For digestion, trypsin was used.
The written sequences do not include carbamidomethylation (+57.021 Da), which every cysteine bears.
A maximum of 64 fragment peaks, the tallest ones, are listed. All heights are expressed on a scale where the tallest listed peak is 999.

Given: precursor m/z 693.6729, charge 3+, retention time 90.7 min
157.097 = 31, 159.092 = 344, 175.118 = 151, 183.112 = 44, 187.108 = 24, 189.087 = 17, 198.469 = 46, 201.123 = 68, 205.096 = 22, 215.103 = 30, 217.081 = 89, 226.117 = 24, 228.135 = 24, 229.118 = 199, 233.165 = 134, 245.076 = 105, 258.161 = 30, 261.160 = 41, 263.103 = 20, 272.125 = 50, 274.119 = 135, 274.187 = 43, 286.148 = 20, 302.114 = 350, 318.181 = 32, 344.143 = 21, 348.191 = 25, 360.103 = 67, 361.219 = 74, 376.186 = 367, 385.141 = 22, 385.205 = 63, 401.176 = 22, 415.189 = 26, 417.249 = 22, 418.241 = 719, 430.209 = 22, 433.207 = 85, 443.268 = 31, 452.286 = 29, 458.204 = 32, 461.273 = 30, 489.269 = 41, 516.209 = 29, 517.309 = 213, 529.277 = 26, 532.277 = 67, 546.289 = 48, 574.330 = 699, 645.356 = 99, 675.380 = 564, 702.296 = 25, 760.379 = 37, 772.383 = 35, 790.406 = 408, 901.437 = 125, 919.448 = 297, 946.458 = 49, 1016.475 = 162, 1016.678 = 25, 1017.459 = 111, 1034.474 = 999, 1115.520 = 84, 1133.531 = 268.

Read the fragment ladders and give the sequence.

Precursor at m/z 693.6729 and 3+, hence neutral mass 2077.997 Da.

Series: y; read from: C-terminus; start: water plus a proton (19.018):
y1 175.118: +156.100 = R
y2 274.187: +99.069 = V
y3 361.219: +87.032 = S
y4 418.241: +57.022 = G
y5 517.309: +99.068 = V
y6 574.330: +57.021 = G
y7 675.380: +101.050 = T
y8 790.406: +115.026 = D
y9 919.448: +129.042 = E
y10 1034.474: +115.026 = D
y11 1133.531: +99.057 = V
From: last y ion; to: whole peptide (MH+); difference: 945.47 = a gap (residues unknown)

From the N-terminus, the b series, with one proton (1.007) as its origin:
b2 229.118: +228.111 = a gap, perhaps D + L/I, or E + V, or M + P
b3 376.186: +147.068 = F
b4 489.269: +113.083 = L/I
b5 546.289: +57.020 = G
b6 645.356: +99.067 = V
b7 760.379: +115.023 = D
b8 946.458: +186.079 = W

Result: {228.111}FLGVDWVDEDTGVGSVR, incomplete where a mass is shown. L = Leu or Ile.

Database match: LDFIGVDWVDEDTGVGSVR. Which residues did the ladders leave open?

228.111 Da is LD, whose residues add up to 228.111.
Peptide mass: 2077.996 Da (calculated).

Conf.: 99%
Fragment ions: 175.118: y1 | 274.187: y2 | 361.219: y3 | 418.241: y4 | 517.309: y5 | 574.330: y6 | 675.380: y7 | 790.406: y8 | 919.448: y9 | 1034.474: y10 | 1133.531: y11 | 229.118: b2 | 376.186: b3 | 489.269: b4 | 546.289: b5 | 645.356: b6 | 760.379: b7 | 946.458: b8 | 772.383: y8-H2O | 901.437: y9-H2O | 1016.475: y10-H2O | 1017.459: y10-NH3 | 1115.520: y11-H2O | 201.123: a2 | 348.191: a3 | 461.273: a4 | 157.097: internal GV | 187.108: internal SV | 189.087: internal DT-CO | 215.103: internal VD | 217.081: internal DT | 233.165: internal FI-CO | 245.076: internal DE | 261.160: internal FI | 263.103: internal DF | 272.125: internal GVD | 274.119: internal DW-CO | 302.114: internal DW | 318.181: internal FIG | 344.143: internal VDE | 360.103: internal DED | 385.205: internal IGVD | 417.249: internal FIGV | 433.207: internal DFIG | 458.204: internal GVDW | 516.209: internal DWVD | 159.092: imm. W